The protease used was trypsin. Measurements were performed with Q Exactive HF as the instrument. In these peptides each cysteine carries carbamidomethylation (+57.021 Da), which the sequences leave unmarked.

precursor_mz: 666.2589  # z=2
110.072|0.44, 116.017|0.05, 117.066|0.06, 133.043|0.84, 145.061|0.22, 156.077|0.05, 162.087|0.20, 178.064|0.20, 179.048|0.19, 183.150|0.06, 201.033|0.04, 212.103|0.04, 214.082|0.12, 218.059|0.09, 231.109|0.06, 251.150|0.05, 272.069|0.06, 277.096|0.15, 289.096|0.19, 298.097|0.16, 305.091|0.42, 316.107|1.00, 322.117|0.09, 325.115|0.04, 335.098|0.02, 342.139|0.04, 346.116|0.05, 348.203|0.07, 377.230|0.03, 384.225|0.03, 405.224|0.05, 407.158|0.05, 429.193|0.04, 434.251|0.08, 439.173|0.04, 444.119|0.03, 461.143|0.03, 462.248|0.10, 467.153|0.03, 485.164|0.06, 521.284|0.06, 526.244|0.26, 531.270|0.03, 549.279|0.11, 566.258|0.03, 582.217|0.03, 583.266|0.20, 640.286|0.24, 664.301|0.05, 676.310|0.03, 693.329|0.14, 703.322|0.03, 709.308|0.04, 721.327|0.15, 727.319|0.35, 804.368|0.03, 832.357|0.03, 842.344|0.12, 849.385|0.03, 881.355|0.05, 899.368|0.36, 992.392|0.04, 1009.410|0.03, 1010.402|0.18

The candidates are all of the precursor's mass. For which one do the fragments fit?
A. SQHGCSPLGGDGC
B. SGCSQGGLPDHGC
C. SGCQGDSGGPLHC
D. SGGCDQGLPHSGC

SGCQGDSGGPLHC, choice C.

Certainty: firm
Annotated peaks:
immonium H	110.072
a2+	117.066
immonium C(cam)	133.043
b2+	145.061
y1+	179.048
GGP internal	212.103
GC internal	218.059
LH internal	251.150
a3+	277.096
CQ internal	289.096
y2-H2O+	298.097
b3+	305.091
y2+	316.107
GCQ internal	346.116
PLH internal	348.203
GPLH internal	405.224
y3+	429.193
CQGD internal	461.143
y4+	526.244
y5+	583.266
y6+	640.286
y7-H2O+	709.308
y7+	727.319
y8+	842.344
y9-H2O+	881.355
y9+	899.368
y10-H2O+	1009.410
y10-NH3+	1010.402